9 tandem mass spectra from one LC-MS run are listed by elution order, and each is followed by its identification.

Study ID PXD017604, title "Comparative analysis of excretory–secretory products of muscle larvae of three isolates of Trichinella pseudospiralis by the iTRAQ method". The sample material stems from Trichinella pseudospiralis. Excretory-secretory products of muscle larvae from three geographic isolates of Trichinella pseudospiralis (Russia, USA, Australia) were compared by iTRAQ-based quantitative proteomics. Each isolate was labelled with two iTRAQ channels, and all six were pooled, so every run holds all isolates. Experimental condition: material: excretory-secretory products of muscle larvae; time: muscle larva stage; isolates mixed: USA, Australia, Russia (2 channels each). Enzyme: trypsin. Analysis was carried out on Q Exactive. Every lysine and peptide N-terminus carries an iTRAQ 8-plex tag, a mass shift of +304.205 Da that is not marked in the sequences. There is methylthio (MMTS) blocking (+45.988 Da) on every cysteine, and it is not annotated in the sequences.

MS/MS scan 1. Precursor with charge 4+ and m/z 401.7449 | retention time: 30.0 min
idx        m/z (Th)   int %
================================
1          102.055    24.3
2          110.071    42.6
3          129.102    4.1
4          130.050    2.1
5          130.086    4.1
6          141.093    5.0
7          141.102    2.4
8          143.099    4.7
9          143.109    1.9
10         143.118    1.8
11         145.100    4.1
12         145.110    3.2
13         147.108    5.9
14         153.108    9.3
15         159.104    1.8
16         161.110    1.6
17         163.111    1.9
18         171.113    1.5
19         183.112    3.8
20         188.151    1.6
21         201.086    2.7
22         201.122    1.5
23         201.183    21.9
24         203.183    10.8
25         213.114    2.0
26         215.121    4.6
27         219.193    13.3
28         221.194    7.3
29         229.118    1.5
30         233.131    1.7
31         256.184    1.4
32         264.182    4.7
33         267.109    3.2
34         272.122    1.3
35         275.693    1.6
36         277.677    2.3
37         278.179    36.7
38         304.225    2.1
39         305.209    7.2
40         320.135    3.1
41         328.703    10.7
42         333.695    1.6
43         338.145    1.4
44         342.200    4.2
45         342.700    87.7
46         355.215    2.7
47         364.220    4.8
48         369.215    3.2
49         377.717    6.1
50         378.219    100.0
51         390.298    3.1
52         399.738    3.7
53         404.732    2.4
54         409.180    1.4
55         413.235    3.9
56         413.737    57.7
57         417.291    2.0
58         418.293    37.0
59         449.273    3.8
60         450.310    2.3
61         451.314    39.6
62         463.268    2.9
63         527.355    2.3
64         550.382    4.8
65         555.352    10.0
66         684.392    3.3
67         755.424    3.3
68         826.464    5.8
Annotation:
| m/z | ion |
|---|---|
| 102.055 | imm(E) |
| 110.071 | imm(H) |
| 143.118 | int. AV-CO |
| 171.113 | int. AV |
| 201.086 | int. EA |
| 201.122 | int. VE-CO |
| 229.118 | int. VE |
| 267.109 | int. HE |
| 272.122 | int. EAA |
| 275.693 | y2++ |
| 278.179 | b2++ |
| 305.209 | whole tag |
| 320.135 | int. HEA-H2O |
| 333.695 | b3-H2O++ |
| 338.145 | int. HEA |
| 342.700 | b3++ |
| 369.215 | b4-H2O++ |
| 378.219 | b4++ |
| 390.298 | a1 |
| 404.732 | b5-H2O++ |
| 409.180 | int. HEAA |
| 413.737 | b5++ |
| 418.293 | b1 |
| 451.314 | y1 |
| 463.268 | b6++ |
| 527.355 | a2 |
| 550.382 | y2 |
| 555.352 | b2 |
| 684.392 | b3 |
| 755.424 | b4 |
| 826.464 | b5 |
Likeliest peptide: LHEAAVEVK
Confidence: high, 99%
Mods: only the fixed ones
Calculated mass: 1602.9555 Da
Precursor error: -3.1 ppm
Explained intensity: 74%
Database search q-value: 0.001

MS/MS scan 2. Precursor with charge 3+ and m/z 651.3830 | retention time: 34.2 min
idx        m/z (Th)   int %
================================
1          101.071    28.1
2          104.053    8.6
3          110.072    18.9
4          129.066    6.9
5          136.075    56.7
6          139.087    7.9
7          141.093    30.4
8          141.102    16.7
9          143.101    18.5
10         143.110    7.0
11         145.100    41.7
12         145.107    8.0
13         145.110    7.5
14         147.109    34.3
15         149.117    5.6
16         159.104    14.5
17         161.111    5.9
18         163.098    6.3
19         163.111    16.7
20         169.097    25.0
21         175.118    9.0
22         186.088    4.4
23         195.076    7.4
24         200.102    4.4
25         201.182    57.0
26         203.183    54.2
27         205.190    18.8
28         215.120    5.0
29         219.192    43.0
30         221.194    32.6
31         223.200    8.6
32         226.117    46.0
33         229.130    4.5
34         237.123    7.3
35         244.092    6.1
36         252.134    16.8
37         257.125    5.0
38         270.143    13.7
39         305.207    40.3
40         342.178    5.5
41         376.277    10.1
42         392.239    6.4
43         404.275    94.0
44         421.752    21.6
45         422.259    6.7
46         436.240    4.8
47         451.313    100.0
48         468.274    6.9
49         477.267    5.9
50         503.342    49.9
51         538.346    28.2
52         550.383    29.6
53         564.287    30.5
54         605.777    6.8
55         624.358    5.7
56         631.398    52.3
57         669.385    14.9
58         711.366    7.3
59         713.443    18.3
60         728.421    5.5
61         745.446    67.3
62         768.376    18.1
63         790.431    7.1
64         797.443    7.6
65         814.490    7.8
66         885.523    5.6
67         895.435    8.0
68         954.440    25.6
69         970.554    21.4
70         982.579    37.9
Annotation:
| m/z | ion |
|---|---|
| 101.071 | imm(Q) |
| 136.075 | imm(Y) |
| 252.134 | int. PAT-H2O |
| 270.143 | int. PAT |
| 305.207 | whole tag |
| 376.277 | a1 |
| 404.275 | b1 |
| 451.313 | y1 |
| 503.342 | b2 |
| 550.383 | y2 |
| 631.398 | b3 |
| 713.443 | y3 |
| 728.421 | b4-NH3 |
| 745.446 | b4 |
| 814.490 | y4 |
| 885.523 | y5 |
| 970.554 | b6 |
| 982.579 | y6 |
Likeliest peptide: VVQNPQPATYVK
Confidence: high, 99%
Mods: only the fixed ones
Calculated mass: 1951.1352 Da
Precursor error: -4.1 ppm
Explained intensity: 45%
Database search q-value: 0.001
Protein: Tissue-type plasminogen activator (Plat, A0A0V1JRY1)

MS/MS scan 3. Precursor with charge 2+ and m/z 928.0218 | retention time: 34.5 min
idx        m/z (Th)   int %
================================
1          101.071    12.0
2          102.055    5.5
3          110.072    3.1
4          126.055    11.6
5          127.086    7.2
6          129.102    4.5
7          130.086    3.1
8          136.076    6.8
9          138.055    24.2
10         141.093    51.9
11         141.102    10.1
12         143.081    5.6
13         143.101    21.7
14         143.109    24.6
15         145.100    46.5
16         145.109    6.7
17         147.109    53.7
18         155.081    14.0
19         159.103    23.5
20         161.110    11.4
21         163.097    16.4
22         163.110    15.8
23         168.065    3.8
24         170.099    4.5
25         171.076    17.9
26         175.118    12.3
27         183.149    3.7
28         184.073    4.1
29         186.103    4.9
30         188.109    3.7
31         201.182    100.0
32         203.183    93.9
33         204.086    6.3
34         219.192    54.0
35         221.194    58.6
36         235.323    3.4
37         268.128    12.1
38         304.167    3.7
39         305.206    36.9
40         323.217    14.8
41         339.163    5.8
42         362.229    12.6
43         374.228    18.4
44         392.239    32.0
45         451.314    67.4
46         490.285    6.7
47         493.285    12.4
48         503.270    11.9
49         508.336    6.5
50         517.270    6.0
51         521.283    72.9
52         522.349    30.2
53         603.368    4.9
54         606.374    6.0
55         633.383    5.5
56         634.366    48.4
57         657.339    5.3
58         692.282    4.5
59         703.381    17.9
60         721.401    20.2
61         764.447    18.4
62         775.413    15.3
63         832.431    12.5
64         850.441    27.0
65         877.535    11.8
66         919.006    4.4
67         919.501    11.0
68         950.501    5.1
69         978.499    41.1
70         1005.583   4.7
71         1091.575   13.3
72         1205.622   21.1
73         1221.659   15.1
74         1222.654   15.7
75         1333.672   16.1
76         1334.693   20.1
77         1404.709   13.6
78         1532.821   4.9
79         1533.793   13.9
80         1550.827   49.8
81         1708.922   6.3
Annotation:
| m/z | ion |
|---|---|
| 101.071 | imm(Q) |
| 102.055 | imm(E) |
| 392.239 | b1 |
| 451.314 | y1 |
| 493.285 | a2 |
| 503.270 | b2-H2O |
| 521.283 | b2 |
| 522.349 | y2 |
| 606.374 | a3 |
| 633.383 | y3-NH3 |
| 634.366 | b3 |
| 703.381 | b4-H2O |
| 721.401 | b4 |
| 764.447 | y4 |
| 832.431 | b5-H2O |
| 850.441 | b5 |
| 877.535 | y5 |
| 919.006 | prec-H2O++ |
| 919.501 | prec-NH3++ |
| 950.501 | a6 |
| 978.499 | b6 |
| 1005.583 | y6 |
| 1091.575 | b7 |
| 1205.622 | b8 |
| 1221.659 | y8 |
| 1222.654 | y8 13C |
| 1333.672 | b9 |
| 1404.709 | b10 |
Likeliest peptide: SEISEQLNQAK
Confidence: high, 99%
Mods: only the fixed ones
Calculated mass: 1854.0308 Da
Precursor error: -1.0 ppm
Explained intensity: 37%
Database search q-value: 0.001

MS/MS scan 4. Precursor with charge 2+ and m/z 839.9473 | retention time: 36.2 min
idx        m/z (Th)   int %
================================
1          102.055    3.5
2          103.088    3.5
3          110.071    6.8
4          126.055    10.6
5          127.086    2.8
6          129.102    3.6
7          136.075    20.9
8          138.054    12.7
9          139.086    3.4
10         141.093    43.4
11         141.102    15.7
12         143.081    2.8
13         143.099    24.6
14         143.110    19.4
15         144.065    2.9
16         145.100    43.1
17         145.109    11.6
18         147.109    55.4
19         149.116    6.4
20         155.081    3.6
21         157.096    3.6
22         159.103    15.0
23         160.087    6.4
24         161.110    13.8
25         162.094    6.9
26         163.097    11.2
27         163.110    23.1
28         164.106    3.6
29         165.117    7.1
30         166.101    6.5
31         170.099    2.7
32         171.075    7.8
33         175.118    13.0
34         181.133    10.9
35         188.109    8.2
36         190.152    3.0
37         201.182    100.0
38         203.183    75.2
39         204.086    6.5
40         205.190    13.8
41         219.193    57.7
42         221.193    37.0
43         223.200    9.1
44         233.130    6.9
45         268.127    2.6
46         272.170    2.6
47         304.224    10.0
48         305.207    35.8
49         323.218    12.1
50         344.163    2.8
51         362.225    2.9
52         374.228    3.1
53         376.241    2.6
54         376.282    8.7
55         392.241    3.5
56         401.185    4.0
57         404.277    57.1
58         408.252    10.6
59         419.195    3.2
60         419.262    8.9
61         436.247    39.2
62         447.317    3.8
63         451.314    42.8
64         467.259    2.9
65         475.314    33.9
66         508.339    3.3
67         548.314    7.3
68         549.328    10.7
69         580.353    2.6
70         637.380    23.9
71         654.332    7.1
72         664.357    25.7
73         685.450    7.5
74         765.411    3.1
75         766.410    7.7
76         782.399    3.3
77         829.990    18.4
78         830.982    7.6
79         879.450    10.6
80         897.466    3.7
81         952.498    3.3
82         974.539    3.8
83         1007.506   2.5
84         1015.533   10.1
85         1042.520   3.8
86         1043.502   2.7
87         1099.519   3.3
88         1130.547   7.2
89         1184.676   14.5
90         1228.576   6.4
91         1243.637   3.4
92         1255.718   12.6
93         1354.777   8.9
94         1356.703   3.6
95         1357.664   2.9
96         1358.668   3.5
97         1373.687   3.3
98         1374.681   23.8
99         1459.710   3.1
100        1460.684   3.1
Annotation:
| m/z | ion |
|---|---|
| 102.055 | imm(E) |
| 136.075 | imm(Y) |
| 305.207 | whole tag |
| 408.252 | a1 |
| 436.247 | b1 |
| 451.314 | y1 |
| 549.328 | b2 |
| 580.353 | y2 |
| 637.380 | y3 |
| 664.357 | b3 |
| 765.411 | b4 |
| 879.450 | b5 |
| 897.466 | y5-NH3 |
| 1015.533 | y6 |
| 1042.520 | b6 |
| 1099.519 | b7 |
| 1130.547 | y7 |
| 1228.576 | b8 |
| 1243.637 | y8 |
Likeliest peptide: MLDTNYGEK
Confidence: high, 99%
Mods: only the fixed ones
Calculated mass: 1677.8857 Da
Precursor error: -3.4 ppm
Explained intensity: 20%
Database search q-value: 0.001

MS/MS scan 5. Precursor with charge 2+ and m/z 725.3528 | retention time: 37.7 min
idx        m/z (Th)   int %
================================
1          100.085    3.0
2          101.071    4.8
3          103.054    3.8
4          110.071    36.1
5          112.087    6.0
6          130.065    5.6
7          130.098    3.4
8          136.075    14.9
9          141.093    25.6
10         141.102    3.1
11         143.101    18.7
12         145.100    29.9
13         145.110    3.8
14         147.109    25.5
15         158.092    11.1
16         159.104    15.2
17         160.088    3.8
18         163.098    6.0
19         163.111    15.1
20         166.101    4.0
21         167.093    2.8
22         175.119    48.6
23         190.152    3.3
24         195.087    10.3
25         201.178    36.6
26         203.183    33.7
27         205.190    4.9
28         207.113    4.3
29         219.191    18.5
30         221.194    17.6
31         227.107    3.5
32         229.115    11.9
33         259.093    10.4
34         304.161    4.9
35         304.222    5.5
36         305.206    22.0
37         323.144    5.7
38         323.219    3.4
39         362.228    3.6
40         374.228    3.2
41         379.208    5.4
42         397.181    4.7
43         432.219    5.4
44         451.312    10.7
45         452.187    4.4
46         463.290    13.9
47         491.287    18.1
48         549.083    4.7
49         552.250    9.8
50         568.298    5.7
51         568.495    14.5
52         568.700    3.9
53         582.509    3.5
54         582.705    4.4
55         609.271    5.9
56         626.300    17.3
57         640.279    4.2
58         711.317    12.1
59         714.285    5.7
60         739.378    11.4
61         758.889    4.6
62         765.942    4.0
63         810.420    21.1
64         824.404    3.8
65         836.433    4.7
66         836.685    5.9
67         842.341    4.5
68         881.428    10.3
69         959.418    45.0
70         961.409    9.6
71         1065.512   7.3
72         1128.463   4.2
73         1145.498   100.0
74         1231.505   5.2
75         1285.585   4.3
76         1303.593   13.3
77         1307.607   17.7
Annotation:
| m/z | ion |
|---|---|
| 101.071 | imm(Q) |
| 110.071 | imm(H) |
| 112.087 | imm(R-NH3) |
| 158.092 | y1-NH3 |
| 175.119 | y1 |
| 304.161 | y2 |
| 323.144 | int. GHQ |
| 379.208 | int. AIGH |
| 432.219 | y3 |
| 452.187 | int. GHQE |
| 463.290 | a1 |
| 491.287 | b1 |
| 552.250 | y4-NH3 |
| 609.271 | y5-NH3 |
| 626.300 | y5 |
| 640.279 | b2 |
| 711.317 | b3 |
| 739.378 | y6 |
| 810.420 | y7 |
| 824.404 | b4 |
| 881.428 | b5 |
| 959.418 | y8 |
Likeliest peptide: WCAIGHQER
Confidence: high, 99%
Mods: only the fixed ones
Calculated mass: 1448.6960 Da
Precursor error: -3.4 ppm
Explained intensity: 33%
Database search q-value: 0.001
Protein: Serotransferrin (TF, Q29443)

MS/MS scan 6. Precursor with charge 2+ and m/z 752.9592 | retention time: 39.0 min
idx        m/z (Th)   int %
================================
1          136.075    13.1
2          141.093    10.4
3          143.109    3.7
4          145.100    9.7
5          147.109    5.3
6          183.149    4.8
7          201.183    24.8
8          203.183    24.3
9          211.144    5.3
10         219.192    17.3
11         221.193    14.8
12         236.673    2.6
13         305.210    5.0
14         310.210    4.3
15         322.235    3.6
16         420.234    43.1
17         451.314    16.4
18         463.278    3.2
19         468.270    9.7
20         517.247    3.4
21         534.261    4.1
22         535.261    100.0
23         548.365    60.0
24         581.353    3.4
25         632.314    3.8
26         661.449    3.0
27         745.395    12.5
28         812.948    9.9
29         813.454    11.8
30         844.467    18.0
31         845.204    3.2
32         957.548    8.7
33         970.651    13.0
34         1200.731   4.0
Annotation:
| m/z | ion |
|---|---|
| 183.149 | int. PI-CO |
| 211.144 | int. PI |
| 305.210 | whole tag |
| 310.210 | int. PIV |
| 420.234 | b1 |
| 451.314 | y1 |
| 517.247 | b2-H2O |
| 535.261 | b2 |
| 548.365 | y2 |
| 632.314 | b3 |
| 661.449 | y3 |
| 745.395 | b4 |
| 844.467 | b5 |
| 957.548 | b6 |
| 970.651 | y6 |
Likeliest peptide: DDPIVLPK
Confidence: high, 99%
Mods: only the fixed ones
Calculated mass: 1503.9122 Da
Precursor error: -5.5 ppm
Explained intensity: 63%
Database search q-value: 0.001

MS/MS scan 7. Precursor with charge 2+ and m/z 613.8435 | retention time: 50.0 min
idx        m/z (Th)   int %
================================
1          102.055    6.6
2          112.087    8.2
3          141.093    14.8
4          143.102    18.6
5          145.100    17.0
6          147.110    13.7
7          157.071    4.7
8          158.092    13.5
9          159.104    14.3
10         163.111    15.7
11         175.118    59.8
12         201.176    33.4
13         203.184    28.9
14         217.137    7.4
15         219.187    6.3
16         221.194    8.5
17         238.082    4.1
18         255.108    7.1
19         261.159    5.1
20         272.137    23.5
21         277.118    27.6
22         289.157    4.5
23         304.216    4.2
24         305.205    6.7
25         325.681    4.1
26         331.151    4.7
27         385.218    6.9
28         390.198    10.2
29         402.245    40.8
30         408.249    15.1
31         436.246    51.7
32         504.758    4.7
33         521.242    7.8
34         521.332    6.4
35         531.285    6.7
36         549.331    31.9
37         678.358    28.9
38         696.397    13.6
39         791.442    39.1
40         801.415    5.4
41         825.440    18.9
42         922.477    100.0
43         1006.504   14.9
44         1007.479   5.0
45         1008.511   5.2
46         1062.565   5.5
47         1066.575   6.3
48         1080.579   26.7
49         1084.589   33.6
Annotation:
| m/z | ion |
|---|---|
| 102.055 | imm(E) |
| 112.087 | imm(R-NH3) |
| 158.092 | y1-NH3 |
| 175.118 | y1 |
| 261.159 | int. IF |
| 272.137 | y2-NH3 |
| 277.118 | int. FE |
| 289.157 | y2 |
| 385.218 | y3-NH3 |
| 390.198 | int. IFE |
| 402.245 | y3 |
| 408.249 | a1 |
| 436.246 | b1 |
| 521.332 | a2 |
| 531.285 | y4 |
| 549.331 | b2 |
| 678.358 | y5 |
| 696.397 | b3 |
| 791.442 | y6 |
| 825.440 | b4 |
Likeliest peptide: MIFELNR
Confidence: high, 99%
Mods: only the fixed ones
Calculated mass: 1225.6796 Da
Precursor error: -5.8 ppm
Explained intensity: 49%
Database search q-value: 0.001

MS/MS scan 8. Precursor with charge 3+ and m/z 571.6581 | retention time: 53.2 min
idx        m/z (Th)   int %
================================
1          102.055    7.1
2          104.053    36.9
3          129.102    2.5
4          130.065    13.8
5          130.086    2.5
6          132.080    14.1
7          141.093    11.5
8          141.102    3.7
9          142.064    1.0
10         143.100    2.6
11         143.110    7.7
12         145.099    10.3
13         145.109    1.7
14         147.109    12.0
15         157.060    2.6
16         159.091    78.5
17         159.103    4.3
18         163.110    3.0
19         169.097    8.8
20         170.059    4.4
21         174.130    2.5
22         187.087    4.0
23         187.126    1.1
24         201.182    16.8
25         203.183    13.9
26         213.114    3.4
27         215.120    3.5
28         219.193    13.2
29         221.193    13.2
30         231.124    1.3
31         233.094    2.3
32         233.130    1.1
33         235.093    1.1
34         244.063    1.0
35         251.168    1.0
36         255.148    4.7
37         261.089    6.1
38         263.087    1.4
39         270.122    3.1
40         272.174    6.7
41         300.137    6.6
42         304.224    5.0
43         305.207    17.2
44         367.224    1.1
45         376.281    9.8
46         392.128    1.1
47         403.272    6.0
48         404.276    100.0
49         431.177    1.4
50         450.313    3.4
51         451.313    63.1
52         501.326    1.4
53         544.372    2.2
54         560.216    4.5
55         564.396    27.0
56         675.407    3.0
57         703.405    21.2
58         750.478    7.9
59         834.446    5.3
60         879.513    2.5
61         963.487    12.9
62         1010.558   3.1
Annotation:
| m/z | ion |
|---|---|
| 102.055 | imm(E) |
| 104.053 | imm(M) |
| 141.102 | int. PA-CO |
| 159.091 | imm(W) |
| 169.097 | int. PA |
| 233.094 | int. ME-CO |
| 235.093 | int. MM-CO |
| 261.089 | int. ME |
| 263.087 | int. MM |
| 300.137 | int. PAM |
| 305.207 | whole tag |
| 367.224 | y3-NH3++ |
| 376.281 | a1 |
| 392.128 | int. MME |
| 404.276 | b1 |
| 431.177 | int. PAMM |
| 451.313 | y1 |
| 501.326 | b2 |
| 544.372 | a3 |
| 560.216 | int. PAMME |
| 564.396 | y2 |
| 675.407 | a4 |
| 703.405 | b4 |
| 750.478 | y3 |
| 834.446 | b5 |
| 879.513 | y4 |
| 963.487 | b6 |
| 1010.558 | y5 |
Likeliest peptide: VPAMMEWIK
Confidence: high, 99%
Mods: only the fixed ones
Calculated mass: 1711.9615 Da
Precursor error: -5.3 ppm
Explained intensity: 69%
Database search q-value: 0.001
Protein: Chymotrypsin-like elastase family member 1 (CELA1, A0A0V1G1I2)

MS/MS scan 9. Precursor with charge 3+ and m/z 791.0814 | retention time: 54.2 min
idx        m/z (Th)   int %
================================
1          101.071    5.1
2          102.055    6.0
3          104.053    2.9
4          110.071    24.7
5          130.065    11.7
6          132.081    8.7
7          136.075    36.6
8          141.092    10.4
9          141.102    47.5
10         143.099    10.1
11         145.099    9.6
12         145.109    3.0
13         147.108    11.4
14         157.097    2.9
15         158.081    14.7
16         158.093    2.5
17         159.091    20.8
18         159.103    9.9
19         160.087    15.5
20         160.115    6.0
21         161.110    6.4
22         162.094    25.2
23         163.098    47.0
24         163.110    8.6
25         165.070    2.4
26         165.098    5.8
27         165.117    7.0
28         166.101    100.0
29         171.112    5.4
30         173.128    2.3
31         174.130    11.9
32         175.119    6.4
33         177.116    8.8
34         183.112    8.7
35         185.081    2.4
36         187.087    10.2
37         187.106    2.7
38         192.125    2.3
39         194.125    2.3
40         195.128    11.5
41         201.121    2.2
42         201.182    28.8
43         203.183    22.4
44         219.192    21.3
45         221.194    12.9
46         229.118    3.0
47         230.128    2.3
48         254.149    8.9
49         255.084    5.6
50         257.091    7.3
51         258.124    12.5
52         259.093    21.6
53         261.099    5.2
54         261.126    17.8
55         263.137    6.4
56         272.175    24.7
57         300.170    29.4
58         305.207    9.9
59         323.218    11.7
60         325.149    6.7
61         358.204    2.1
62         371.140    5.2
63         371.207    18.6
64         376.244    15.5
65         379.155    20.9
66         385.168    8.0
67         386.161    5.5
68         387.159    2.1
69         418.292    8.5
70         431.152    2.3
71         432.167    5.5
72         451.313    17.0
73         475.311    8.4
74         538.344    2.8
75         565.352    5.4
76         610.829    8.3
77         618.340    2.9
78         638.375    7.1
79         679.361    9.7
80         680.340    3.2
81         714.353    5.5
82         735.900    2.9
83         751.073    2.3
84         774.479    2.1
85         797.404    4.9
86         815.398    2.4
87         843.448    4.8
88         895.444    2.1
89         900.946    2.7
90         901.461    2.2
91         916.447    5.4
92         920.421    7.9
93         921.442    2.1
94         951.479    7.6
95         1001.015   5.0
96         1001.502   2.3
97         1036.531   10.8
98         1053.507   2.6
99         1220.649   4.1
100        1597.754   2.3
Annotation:
| m/z | ion |
|---|---|
| 110.071 | imm(H) |
| 159.091 | imm(W) |
| 418.292 | b1 |
| 451.313 | y1 |
| 565.352 | y3 |
| 714.353 | y4 |
| 774.479 | b4 |
| 815.398 | y5 |
| 916.447 | y6 |
| 1053.507 | y7 |
| 1597.754 | y12 |
Likeliest peptide: IWAVTDNTLHTTCGGK
Confidence: fairly high, 90%
Mods: only the fixed ones
Calculated mass: 2370.2285 Da
Precursor error: -2.6 ppm
Explained intensity: 9%
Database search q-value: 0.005